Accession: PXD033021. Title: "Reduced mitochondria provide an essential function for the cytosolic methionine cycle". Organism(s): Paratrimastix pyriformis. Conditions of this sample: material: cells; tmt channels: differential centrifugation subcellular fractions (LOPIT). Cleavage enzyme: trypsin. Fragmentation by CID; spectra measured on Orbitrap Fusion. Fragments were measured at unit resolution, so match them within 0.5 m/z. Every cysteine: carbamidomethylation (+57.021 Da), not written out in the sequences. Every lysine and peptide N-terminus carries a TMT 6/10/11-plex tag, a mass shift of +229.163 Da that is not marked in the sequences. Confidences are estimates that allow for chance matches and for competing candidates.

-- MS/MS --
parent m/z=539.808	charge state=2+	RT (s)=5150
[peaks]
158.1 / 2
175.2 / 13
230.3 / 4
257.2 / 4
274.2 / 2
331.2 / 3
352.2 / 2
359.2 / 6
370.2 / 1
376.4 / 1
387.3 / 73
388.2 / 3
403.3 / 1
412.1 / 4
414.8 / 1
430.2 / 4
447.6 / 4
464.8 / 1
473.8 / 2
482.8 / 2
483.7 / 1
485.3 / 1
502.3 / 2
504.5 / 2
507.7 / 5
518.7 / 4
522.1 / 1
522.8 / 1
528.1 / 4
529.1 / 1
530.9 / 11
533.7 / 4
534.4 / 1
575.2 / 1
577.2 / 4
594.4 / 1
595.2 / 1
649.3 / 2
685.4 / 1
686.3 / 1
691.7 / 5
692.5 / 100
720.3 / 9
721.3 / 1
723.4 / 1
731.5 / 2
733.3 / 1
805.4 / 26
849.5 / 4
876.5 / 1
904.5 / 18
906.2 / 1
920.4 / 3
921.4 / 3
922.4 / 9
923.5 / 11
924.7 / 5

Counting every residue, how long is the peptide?
7 residues in total.

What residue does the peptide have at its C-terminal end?
Arginine, symbol R.

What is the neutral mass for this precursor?
(m/z − 1.00728) × 2 = 1077.601 Da.

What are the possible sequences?
EAFDIVR, 99%

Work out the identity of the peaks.
y_1 (175.2) | y_2-NH3 (257.2) | a_1 (331.2) | b_1 (359.2) | y_3 (387.3) | y_3 isotope (388.2) | b_2-H2O (412.1) | b_2 (430.2) | precursor-H2O++ (530.9) | b_3 (577.2) | y_5 (649.3) | b_4 (692.5) | y_6 (720.3) | y_6 isotope (721.3) | b_5 (805.4) | b_6 (904.5)